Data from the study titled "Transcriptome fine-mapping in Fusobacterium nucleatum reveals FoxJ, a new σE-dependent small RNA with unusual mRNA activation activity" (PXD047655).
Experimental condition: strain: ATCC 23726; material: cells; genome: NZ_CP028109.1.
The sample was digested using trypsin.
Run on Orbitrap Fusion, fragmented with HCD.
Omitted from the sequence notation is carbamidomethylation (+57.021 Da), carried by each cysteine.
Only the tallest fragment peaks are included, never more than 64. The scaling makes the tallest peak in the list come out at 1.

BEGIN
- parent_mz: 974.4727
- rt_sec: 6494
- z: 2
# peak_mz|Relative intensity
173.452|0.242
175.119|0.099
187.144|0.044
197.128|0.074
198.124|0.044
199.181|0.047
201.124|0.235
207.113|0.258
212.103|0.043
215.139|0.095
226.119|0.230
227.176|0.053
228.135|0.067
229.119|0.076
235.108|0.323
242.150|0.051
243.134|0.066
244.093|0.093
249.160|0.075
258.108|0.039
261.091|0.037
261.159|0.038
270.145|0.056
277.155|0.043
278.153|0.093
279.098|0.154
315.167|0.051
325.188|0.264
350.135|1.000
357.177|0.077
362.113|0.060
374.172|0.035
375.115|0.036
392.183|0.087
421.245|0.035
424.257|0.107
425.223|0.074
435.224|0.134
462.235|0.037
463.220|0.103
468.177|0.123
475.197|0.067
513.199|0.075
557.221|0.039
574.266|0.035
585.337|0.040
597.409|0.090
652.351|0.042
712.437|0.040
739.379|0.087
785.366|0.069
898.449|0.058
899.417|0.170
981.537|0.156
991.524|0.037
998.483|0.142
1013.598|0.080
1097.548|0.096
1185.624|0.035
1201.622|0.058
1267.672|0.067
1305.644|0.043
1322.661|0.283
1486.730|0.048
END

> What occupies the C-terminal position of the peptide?
K, that is, lysine.

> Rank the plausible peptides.
* AYDIYPQVVCSNLFMK (secure)

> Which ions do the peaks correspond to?
b3 (350.135) | b2 (235.108) | y11 (1322.661) | PQV internal (325.188) | a2 (207.113) | DI-CO internal (201.124) | PQ internal (226.119) | y7 (899.417) | YD internal (279.098) | y8 (998.483) | a4 (435.224) | PQVV internal (424.257) | b4 (463.220) | y9 (1097.548) | y2 (278.153) | y6 (739.379) | YDI internal (392.183) | DI internal (229.119) | IY-CO internal (249.160) | y3 (425.223) | QV internal (228.135) | CSNL internal (475.197) | CSN internal (362.113) | SNL internal (315.167) | PQ-CO internal (198.124) | IY internal (277.155) | y11-NH3 (1305.644) | y5 (652.351) | LF internal (261.159) | SNLF internal (462.235)

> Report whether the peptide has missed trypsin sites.
No missed sites.